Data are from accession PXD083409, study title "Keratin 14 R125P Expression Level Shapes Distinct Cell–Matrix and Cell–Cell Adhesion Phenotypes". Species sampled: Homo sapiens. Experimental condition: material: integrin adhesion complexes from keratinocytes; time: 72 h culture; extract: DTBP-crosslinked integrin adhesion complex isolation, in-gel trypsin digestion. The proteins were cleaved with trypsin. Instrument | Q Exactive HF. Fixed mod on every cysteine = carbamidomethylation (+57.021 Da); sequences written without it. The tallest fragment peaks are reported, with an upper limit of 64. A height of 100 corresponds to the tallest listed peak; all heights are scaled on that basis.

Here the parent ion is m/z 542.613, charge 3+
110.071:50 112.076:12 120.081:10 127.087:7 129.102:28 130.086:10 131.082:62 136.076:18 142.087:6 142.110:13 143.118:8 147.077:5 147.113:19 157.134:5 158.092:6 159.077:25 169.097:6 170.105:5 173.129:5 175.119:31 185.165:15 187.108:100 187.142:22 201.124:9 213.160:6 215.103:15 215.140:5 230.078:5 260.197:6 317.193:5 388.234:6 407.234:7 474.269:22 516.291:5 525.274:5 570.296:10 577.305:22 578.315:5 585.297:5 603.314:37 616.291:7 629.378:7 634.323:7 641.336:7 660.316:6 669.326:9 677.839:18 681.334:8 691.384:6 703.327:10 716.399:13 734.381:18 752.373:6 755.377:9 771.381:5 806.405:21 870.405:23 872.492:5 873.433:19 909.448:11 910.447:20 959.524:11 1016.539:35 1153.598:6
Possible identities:
1. SAISNHGSK(fo)IEGLER (likely, 75%)
2. SAISNHGS(fo)KIEGLER (unlikely, 15%)
Same sequence; the site is what is uncertain.
Precursor neutral mass: 1624.817 Da
Fragment ions for the leading candidate: {"Imm-H": 110.07, "a2": 131.08, "y1-NH3": 158.09, "b2": 159.08, "internal IS-CO": 173.13, "y1": 175.12, "internal IS": 201.12, "y4": 474.27, "y10^2+": 577.31, "y5-H2O": 585.30, "y5": 603.31, "y11^2+": 634.32, "y12-NH3^2+": 669.33, "y12^2+": 677.84, "y6": 716.40, "y13^2+": 734.38, "y7": 872.49, "b9": 910.45, "y8": 959.52, "y9": 1016.54, "y10": 1153.60}